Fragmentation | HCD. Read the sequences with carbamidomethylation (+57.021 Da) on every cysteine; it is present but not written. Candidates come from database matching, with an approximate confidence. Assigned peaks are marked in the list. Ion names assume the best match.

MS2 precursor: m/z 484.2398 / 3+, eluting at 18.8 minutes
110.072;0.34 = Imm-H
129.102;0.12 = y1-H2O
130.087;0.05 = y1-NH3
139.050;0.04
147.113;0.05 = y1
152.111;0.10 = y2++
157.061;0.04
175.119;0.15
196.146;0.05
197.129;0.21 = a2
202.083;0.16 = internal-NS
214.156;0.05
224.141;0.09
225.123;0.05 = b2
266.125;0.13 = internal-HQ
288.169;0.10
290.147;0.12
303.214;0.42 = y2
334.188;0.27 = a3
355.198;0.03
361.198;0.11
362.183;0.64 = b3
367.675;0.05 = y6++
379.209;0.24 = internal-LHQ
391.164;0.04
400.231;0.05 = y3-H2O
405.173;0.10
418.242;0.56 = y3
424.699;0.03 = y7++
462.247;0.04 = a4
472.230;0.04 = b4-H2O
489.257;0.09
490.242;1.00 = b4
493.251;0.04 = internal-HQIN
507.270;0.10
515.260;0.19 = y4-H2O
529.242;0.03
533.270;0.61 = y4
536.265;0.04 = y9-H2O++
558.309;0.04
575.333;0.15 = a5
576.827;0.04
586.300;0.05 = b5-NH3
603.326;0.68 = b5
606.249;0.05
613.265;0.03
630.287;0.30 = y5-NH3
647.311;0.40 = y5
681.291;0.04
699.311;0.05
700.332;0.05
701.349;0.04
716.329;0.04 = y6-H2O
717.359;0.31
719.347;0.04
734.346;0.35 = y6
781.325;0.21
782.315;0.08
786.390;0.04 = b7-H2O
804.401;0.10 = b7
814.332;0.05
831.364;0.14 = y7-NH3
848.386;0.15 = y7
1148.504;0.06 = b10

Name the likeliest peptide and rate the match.
#1 (pyro)-QLHQINSNDDRK | 0.99

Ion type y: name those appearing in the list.
y1, y2, y3, y4, y5, y6 and y7.